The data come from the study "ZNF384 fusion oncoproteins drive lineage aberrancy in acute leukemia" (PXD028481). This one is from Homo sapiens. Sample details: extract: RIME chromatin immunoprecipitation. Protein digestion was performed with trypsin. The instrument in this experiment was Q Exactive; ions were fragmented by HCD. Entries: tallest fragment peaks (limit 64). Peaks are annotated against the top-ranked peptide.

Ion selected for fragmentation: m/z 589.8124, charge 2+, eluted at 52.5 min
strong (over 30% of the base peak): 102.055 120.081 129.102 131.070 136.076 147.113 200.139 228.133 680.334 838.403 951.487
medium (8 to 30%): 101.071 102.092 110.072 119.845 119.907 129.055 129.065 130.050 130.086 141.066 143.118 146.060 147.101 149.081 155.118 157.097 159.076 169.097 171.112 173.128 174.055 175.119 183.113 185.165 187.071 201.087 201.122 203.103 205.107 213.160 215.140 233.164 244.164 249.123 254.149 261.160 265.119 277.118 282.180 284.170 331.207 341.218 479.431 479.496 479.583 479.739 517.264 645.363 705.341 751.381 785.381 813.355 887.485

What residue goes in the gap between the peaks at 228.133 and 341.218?
The spacing comes out at 113.085. That corresponds to leucine or isoleucine (L/I), residue mass 113.084.

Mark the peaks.
175.119 y(1) +R, 331.207 y(3) +VG, 680.334 y(6) +YGE, 838.403 y(8) +SA, 951.487 y(9) +L, 228.133 b(2) +NL, 341.218 b(3) +L, 200.139 a(2), 102.055 imm. E, 136.076 imm. Y

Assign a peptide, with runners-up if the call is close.
NLLSAYGEVGR (near certain)

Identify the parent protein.
Activator of basal transcription 1 (ABT1, Q9ULW3), residues 64 to 74.

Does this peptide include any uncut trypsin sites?
Zero.